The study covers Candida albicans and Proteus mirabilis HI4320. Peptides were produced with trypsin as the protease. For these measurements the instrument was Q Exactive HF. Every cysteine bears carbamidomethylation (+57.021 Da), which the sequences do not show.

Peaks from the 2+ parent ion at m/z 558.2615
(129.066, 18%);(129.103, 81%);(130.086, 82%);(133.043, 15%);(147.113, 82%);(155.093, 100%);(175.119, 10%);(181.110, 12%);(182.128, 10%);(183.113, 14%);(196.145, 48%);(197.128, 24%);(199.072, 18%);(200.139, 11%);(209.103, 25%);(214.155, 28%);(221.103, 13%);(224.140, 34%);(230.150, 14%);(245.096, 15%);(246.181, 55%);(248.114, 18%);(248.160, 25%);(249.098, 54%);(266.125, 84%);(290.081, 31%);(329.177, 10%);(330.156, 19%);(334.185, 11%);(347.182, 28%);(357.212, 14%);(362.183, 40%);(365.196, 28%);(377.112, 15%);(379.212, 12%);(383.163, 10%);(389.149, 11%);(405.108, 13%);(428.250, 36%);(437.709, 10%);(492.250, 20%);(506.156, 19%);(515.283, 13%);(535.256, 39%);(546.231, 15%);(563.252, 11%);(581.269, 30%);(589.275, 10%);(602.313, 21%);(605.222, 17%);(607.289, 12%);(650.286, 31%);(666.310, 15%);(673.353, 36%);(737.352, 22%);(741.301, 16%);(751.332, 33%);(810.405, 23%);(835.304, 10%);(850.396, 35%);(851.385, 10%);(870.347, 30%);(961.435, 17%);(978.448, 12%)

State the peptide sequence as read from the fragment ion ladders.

Precursor record: m/z 558.2615 | charge 2+ | neutral mass 1114.508 Da.

The y ions, taken from the C-terminus, build up from water plus a proton (19.018):
y1 147.113: +128.095 = K
y2 246.181: +99.068 = V
y4 535.256: +289.075 = tentatively C(+57.02) + E, order unknown
y5 650.286: +115.030 = D
y6 751.332: +101.046 = T
y7 850.396: +99.064 = V
y8 978.448: +128.052 = Q
Taking the last y ion from MH+ leaves 137.07 = H

b-ion ladder, read starting at the N-terminus, from a single proton (1.007):
b2 266.125: +265.118 = tentatively H + Q, order unknown
b3 365.196: +99.071 = V
b5 581.269: +216.073 = tentatively D + T, or E + S, order unknown
b6 741.301: +160.032 = C(+57.02)
b7 870.347: +129.046 = E
From: last b ion; to: whole peptide (MH+ - H2O); difference: 227.16 = tentatively A + R, or K + V, order unknown

Answer: the peptide is HQVTDCEVK, with calculated mass 1114.508 Da.

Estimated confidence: very strong, 99%
Assigned peaks: 129.103 (y1-H2O), 130.086 (y1-NH3), 133.043 (imm C(cam)), 147.113 (y1), 246.181 (y2), 248.114 (b2-H2O), 249.098 (b2-NH3), 266.125 (b2), 290.081 (CE internal), 347.182 (b3-H2O), 357.212 (y3-H2O), 365.196 (b3), 377.112 (TDC internal), 389.149 (CEV internal), 405.108 (DCE internal), 506.156 (TDCE internal), 535.256 (y4), 563.252 (b5-H2O), 581.269 (b5), 650.286 (y5), 741.301 (b6), 751.332 (y6), 850.396 (y7), 870.347 (b7), 961.435 (y8-NH3), 978.448 (y8)